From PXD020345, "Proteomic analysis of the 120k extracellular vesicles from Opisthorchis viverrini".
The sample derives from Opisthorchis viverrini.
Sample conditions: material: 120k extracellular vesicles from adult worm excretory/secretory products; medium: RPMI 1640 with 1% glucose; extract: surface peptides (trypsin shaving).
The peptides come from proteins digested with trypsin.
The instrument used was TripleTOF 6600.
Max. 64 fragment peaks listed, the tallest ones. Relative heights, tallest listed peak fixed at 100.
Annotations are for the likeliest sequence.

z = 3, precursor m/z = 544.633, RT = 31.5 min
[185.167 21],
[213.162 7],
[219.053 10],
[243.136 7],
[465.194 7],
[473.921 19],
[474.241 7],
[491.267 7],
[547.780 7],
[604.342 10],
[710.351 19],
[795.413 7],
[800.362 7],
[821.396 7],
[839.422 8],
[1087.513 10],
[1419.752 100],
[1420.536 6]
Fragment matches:
mz,ion
795.413,y7
604.342,y11++
1419.752,y13 +PD
473.921,y13+++
213.162,b2 +VI
185.167,a2
Likeliest peptide: VIPDLNGKLTGMAFR, 60%
Precursor neutral mass: 1630.877 Da